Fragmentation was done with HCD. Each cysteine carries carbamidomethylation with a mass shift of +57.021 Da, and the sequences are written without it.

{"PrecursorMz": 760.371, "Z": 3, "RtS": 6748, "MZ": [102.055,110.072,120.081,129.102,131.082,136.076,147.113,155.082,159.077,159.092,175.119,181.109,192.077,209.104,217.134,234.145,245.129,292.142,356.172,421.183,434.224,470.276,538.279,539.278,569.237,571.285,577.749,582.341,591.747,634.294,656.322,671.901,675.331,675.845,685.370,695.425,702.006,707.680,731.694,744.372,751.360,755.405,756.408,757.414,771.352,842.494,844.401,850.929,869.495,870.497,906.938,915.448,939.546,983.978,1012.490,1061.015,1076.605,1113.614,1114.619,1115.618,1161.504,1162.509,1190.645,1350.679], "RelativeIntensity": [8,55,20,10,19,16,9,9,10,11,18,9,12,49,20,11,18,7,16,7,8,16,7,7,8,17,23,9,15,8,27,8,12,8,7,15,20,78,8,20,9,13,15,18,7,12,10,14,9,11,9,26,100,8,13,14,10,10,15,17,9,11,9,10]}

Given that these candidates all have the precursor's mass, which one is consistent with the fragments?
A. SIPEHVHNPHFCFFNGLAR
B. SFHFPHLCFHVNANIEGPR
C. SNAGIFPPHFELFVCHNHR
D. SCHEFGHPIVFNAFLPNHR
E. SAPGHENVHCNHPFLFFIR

Candidate E, SAPGHENVHCNHPFLFFIR.

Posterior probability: 99%
What each peak is: 102.055 imm E; 110.072 imm H; 120.081 imm F; 131.082 a_2; 159.077 b_2; 175.119 y_1; 292.142 PGH internal; 421.183 PGHE internal; 470.276 y_7 2+; 582.341 y_4; 634.294 PGHENV internal; 675.331 y_16 3+; 675.845 y_10 2+; 695.425 y_5; 707.680 y_17 3+; 744.372 y_11 2+; 842.494 y_6; 850.929 y_13 2+; 906.938 y_14-NH3 2+; 915.448 y_14 2+; 939.546 y_7; 983.978 y_15 2+; 1012.490 y_16 2+; 1061.015 y_17 2+; 1076.605 y_8; 1190.645 y_9; 1350.679 y_10